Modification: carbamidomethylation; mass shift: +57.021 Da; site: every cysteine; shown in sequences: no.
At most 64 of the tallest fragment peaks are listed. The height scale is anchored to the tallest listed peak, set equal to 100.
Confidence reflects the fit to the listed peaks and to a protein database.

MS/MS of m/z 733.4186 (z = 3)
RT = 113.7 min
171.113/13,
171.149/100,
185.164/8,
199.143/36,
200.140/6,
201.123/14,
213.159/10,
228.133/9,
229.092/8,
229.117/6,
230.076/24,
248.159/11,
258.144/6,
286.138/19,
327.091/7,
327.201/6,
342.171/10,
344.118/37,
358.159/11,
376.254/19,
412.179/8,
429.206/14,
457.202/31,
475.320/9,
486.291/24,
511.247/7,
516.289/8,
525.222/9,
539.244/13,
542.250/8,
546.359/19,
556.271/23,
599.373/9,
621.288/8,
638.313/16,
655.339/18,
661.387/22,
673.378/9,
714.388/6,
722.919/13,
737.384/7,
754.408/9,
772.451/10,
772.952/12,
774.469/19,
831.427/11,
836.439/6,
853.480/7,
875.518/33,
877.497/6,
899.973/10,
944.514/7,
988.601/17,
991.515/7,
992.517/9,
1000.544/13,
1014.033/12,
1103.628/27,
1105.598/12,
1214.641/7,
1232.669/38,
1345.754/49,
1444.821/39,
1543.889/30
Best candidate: VVDNNIVVLEDLTLDAVKTK
P(correct): 90%
Other candidates: none
PTMs: none
Molecular formula: C97H168N24O33
Calculated mass: 2197.2206 Da
Precursor mass error: +6.1 ppm
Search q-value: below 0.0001
Source protein: Large ribosomal subunit protein uL4 (rplD, A0ABM5M3N9)
Location: 118-137
Organism: Bacillus atrophaeus
Labelled peaks:
171.113/13 int. AV,
171.149/100 a2,
185.164/8 int. IV-CO,
199.143/36 b2,
200.140/6 int. NI-CO,
201.123/14 int. DL-CO,
213.159/10 int. IV,
228.133/9 int. NI,
229.092/8 int. NN,
229.117/6 int. DL,
230.076/24 int. DN,
248.159/11 y2,
258.144/6 unknown,
286.138/19 int. DAV,
327.091/7 unknown,
327.201/6 int. NIV,
342.171/10 unknown,
344.118/37 int. DNN,
358.159/11 int. LED,
376.254/19 y3,
412.179/8 unknown,
429.206/14 unknown,
457.202/31 int. DNNI,
475.320/9 y4,
486.291/24 y9-NH3++,
511.247/7 unknown,
516.289/8 unknown,
525.222/9 unknown,
539.244/13 unknown,
542.250/8 b5,
546.359/19 y5,
556.271/23 unknown,
599.373/9 unknown,
621.288/8 unknown,
638.313/16 b6-NH3,
655.339/18 b6,
661.387/22 y6,
673.378/9 y12++,
714.388/6 unknown,
722.919/13 y13++,
737.384/7 b7-NH3,
754.408/9 b7,
772.451/10 y14++,
772.952/12 y14++ isotope,
774.469/19 y7,
831.427/11 unknown,
836.439/6 unknown,
853.480/7 b8,
875.518/33 y8,
877.497/6 y16-NH3++,
899.973/10 unknown,
944.514/7 unknown,
988.601/17 y9,
991.515/7 unknown,
992.517/9 unknown,
1000.544/13 y18++,
1014.033/12 unknown,
1103.628/27 y10,
1105.598/12 unknown,
1214.641/7 unknown,
1232.669/38 y11,
1345.754/49 y12,
1444.821/39 y13,
1543.889/30 y14

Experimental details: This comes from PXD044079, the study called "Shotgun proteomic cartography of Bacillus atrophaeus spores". The sample was prepared from Bacillus atrophaeus ATCC 9372. The sample: strain: ATCC 9372; material: spores; extract: SDS-PAGE single band, trypsin digest. Proteins were subjected to digestion with trypsin. MS instrument: Q Exactive HF.